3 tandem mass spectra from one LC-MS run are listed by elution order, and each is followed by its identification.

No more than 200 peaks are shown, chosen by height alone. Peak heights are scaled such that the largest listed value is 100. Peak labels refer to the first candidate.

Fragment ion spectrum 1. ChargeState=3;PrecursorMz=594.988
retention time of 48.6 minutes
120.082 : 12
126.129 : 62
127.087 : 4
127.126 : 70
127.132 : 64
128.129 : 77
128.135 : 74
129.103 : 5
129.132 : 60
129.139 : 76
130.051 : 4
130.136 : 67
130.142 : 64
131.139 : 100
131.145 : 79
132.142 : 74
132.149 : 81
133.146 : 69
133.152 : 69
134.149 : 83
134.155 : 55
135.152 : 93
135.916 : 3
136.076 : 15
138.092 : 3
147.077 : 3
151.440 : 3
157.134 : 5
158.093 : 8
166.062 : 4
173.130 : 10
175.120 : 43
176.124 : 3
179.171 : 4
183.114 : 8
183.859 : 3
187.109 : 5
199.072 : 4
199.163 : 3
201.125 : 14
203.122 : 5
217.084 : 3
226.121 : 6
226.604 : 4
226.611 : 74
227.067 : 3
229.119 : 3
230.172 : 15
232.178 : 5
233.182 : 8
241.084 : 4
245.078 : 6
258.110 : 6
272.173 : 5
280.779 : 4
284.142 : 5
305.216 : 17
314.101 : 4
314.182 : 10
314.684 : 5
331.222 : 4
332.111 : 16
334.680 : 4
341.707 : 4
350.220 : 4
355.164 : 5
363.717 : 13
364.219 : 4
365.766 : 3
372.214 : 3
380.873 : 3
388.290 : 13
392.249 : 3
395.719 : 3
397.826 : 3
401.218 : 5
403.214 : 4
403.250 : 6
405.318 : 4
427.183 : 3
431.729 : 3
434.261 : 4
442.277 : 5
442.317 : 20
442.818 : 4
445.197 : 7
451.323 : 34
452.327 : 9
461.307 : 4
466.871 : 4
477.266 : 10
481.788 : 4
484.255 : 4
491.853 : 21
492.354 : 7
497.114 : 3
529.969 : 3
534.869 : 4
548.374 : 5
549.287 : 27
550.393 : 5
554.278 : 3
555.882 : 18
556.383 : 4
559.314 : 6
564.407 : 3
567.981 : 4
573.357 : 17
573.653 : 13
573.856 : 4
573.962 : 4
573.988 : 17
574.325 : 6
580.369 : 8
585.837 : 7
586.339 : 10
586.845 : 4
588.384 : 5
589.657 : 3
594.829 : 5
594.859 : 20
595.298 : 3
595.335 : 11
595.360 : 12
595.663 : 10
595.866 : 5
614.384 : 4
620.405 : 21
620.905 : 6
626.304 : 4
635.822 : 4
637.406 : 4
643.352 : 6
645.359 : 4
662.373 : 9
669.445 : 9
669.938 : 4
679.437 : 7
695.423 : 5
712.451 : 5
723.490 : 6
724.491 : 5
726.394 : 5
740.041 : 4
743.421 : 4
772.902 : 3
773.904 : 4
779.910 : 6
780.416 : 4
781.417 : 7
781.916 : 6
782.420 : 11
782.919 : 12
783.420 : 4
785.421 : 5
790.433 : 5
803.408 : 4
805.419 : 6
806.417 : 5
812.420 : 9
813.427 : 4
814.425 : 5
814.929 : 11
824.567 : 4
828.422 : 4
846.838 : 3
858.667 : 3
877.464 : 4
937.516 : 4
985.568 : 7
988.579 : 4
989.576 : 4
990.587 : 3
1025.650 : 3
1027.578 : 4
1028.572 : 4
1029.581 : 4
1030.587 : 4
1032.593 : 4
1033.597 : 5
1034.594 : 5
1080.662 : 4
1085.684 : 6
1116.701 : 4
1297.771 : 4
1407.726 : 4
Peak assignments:
y1 +R	175.120
y2 +R	331.222
b1 +[TMTpro]-E	434.261
b2 +D	549.287
b3 +I	662.373
b4 +Q	790.433
b5 +S	877.464
y1-NH3	158.093
y5-NH3	643.352
y6-CH4SO	743.421
precursor-CH4SO 3+	573.653
intact tag	305.216
reporter	126.129
reporter	127.126
reporter	127.132
reporter	128.129
reporter	128.135
reporter	129.132
reporter	129.139
reporter	130.136
reporter	130.142
reporter	131.139
reporter	131.145
reporter	132.142
reporter	132.149
reporter	133.146
reporter	133.152
reporter	134.149
reporter	134.155
reporter	135.152
y1 13C	176.124
precursor-CH4SO 3+ 13C	573.988
precursor-CH4SO 3+ 13C2	574.325
Suggested sequence: [TMTpro]-EDIQSVM[Oxidation]TEVRR, 90%

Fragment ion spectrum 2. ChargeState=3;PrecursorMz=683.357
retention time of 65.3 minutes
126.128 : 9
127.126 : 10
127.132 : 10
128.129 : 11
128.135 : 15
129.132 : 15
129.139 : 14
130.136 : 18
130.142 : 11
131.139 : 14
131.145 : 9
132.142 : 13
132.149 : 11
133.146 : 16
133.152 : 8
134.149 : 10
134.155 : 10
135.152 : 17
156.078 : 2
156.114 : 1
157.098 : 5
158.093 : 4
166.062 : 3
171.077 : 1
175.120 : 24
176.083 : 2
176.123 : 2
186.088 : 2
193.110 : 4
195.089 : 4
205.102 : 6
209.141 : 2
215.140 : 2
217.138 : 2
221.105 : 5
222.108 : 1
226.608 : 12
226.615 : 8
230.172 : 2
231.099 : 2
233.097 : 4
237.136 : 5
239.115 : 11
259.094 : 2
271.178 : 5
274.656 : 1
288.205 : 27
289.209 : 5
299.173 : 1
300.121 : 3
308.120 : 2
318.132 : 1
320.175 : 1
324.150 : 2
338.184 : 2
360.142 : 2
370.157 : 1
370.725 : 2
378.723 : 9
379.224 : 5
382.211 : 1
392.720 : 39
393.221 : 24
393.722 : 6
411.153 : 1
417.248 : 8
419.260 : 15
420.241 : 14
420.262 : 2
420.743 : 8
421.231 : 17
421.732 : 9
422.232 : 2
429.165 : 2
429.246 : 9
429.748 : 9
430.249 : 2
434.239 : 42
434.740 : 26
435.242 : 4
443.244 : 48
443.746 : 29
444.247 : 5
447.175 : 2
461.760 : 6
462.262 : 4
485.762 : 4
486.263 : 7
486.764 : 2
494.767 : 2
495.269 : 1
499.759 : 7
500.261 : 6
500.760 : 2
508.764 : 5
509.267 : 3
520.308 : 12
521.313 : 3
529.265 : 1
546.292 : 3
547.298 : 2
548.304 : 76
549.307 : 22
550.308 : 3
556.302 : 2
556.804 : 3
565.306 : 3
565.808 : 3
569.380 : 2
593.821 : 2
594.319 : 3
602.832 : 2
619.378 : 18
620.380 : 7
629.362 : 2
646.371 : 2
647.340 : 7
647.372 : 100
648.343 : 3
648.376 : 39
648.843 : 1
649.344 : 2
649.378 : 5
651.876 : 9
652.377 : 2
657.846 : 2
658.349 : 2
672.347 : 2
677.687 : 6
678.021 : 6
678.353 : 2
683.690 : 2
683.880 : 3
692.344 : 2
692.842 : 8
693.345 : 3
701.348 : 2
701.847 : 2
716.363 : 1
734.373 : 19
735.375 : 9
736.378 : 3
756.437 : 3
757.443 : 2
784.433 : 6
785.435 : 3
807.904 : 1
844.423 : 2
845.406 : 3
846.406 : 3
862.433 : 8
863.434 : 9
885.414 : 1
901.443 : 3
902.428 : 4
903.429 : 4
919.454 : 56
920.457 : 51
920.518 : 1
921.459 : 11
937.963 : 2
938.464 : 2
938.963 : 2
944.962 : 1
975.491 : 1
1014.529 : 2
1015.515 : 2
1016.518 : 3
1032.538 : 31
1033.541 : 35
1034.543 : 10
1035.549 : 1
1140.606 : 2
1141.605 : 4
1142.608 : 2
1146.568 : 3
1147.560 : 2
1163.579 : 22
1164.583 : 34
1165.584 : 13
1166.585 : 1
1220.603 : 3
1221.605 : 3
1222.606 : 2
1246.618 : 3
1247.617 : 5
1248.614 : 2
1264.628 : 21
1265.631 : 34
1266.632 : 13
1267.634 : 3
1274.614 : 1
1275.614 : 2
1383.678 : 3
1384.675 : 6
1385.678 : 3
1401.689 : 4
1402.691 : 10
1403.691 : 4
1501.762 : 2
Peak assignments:
y1 +R	175.120
y2 +I	288.205
y3 +E	417.248
y4 +E	546.292
y5 +T	647.340
y6 +S	734.373
y7 +Q	862.433
y8 +G	919.454
y9 +L	1032.538
y10 +M	1163.579
y11 +T	1264.628
y12 +H	1401.689
y12 2+	701.348
b1 +[TMTpro]-N	419.260
b2 +E	548.304
b3 +V	647.372
b4 +H	784.433
b4 2+	392.720
b5 2+ +T	443.244
b6 +M	1016.518
b6 2+	508.764
b7 2+ +L	565.306
b8 2+ +G	593.821
b9 2+ +Q	657.846
y1-NH3	158.093
y2-NH3	271.178
y4-NH3	529.265
y6-H2O	716.363
y7-H2O	844.423
y7-NH3	845.406
y8-H2O	901.443
y8-NH3	902.428
y9-H2O	1014.529
y9-NH3	1015.515
y11-H2O	1246.618
y12-H2O	1383.678
y12-H2O 2+	692.344
b3-H2O	629.362
b5-H2O 2+	434.239
b6-H2O 2+	499.759
b7-H2O 2+	556.302
b12-NH3 2+	807.904
a2	520.308
a3	619.378
a4	756.437
precursor-NH3 3+	677.687
GQ internal	186.088
TM-CO internal	205.102
VH-CO internal	209.141
HT-H2O internal	221.105
TE internal	231.099
TM internal	233.097
VH internal	237.136
HT internal	239.115
EE internal	259.094
LGQ internal	299.173
STE-H2O internal	300.121
STE internal	318.132
VHT-H2O internal	320.175
VHT internal	338.184
TEE internal	360.142
HTM internal	370.157
STEE internal	447.175
reporter	126.128
reporter	127.126
reporter	127.132
reporter	128.129
reporter	128.135
reporter	129.132
reporter	129.139
reporter	130.136
reporter	130.142
reporter	131.139
reporter	131.145
reporter	132.142
reporter	132.149
reporter	133.146
reporter	133.152
reporter	134.149
reporter	134.155
reporter	135.152
y1 13C	176.123
HT-H2O internal 13C	222.108
y2 13C	289.209
b4 2+ 13C	393.221
b4 2+ 13C2	393.722
b1 13C	420.262
b5-H2O 2+ 13C	434.740
b5-H2O 2+ 13C2	435.242
b5 2+ 13C	443.746
b5 2+ 13C2	444.247
b6-H2O 2+ 13C	500.261
b6-H2O 2+ 13C2	500.760
b6 2+ 13C	509.267
a2 13C	521.313
b2 13C	549.307
b2 13C2	550.308
b7 2+ 13C	565.808
b8 2+ 13C	594.319
a3 13C	620.380
y5 13C	648.343
b3 13C	648.376
y5 13C2	649.344
b3 13C2	649.378
b9 2+ 13C	658.349
precursor-NH3 3+ 13C	678.021
precursor-NH3 3+ 13C2	678.353
y12 2+ 13C	701.847
y6 13C	735.375
y6 13C2	736.378
a4 13C	757.443
b4 13C	785.435
y7-NH3 13C	846.406
y7 13C	863.434
y8-NH3 13C	903.429
y8 13C	920.457
y8 13C2	921.459
y9 13C	1033.541
y9 13C2	1034.543
y9 13C3	1035.549
y11-H2O 13C	1247.617
y11-H2O 13C2	1248.614
Suggested sequence: [TMTpro]-NEVHTMLGQSTEEIR, 99%

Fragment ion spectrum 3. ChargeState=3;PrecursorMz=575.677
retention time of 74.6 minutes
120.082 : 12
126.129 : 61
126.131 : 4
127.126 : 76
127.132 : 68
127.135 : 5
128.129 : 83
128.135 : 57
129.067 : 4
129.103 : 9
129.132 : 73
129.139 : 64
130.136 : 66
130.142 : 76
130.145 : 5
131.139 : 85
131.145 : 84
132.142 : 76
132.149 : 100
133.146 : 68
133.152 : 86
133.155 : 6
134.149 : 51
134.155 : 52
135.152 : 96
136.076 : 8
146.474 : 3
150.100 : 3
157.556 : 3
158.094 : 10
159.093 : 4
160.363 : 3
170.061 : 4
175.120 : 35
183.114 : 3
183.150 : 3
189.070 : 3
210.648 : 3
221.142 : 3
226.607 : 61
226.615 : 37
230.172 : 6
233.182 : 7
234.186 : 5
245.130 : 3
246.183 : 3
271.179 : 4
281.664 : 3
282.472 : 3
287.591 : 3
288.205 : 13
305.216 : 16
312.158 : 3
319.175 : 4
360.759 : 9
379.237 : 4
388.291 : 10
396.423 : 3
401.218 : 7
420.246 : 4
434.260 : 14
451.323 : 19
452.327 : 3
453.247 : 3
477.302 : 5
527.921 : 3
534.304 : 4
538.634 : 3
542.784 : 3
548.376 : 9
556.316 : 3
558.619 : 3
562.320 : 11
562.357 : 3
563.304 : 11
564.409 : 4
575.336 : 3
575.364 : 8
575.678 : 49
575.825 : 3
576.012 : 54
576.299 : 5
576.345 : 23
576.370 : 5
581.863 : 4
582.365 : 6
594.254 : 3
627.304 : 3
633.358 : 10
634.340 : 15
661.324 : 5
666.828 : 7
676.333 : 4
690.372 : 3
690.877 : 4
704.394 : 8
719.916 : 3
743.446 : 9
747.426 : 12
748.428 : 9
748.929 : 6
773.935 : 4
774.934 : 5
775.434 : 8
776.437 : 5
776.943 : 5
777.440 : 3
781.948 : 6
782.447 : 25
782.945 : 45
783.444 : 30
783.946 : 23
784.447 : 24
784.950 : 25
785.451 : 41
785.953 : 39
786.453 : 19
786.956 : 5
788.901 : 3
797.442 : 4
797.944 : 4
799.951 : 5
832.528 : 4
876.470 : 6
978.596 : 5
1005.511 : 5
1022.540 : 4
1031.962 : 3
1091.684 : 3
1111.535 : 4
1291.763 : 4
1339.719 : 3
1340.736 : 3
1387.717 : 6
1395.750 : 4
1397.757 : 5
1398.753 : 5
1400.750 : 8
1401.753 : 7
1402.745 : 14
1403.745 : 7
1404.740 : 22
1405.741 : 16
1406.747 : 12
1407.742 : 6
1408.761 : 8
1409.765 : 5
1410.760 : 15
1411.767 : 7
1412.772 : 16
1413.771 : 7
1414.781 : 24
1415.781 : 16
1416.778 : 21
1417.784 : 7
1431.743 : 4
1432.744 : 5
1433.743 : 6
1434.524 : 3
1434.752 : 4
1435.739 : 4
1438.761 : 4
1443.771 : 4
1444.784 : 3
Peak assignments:
y1 +R	175.120
y2 +L	288.205
y3 2+ +K[TMTpro]	360.759
y5 +EE	978.596
y6 +L	1091.684
y7 2+ +A	581.863
y8 +E	1291.763
b1 +[TMTpro]-E	434.260
b2 +E	563.304
b3 +A	634.340
b4 +L	747.426
b5 +E	876.470
b6 +E	1005.511
y1-NH3	158.094
y2-NH3	271.179
y4-NH3	832.528
precursor 3+	575.678
intact tag	305.216
reporter	126.129
reporter	126.131
reporter	127.126
reporter	127.132
reporter	127.135
reporter	128.129
reporter	128.135
reporter	129.132
reporter	129.139
reporter	130.136
reporter	130.142
reporter	130.145
reporter	131.139
reporter	131.145
reporter	132.142
reporter	132.149
reporter	133.146
reporter	133.152
reporter	133.155
reporter	134.149
reporter	134.155
reporter	135.152
precursor 3+ 13C	576.012
precursor 3+ 13C2	576.345
b4 13C	748.428
Suggested sequence: [TMTpro]-EEALEEK[TMTpro]LR, 99%

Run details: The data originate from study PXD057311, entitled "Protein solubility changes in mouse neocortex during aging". Source organism: Mus musculus. Neocortex tissue fractions run on short gels, in-gel trypsin digestion, TMT 18-plex labelling, pooling, basic pH reverse phase fractionation, nano C18 LC-MS/MS (90 min gradient) in data-dependent HCD mode on an Orbitrap. Sample details: run type: fraction series; material: neocortex; fraction: basic pH fraction 54. The digesting enzyme was trypsin. For these measurements the instrument was Orbitrap Exploris 480 and fragmentation was done by HCD.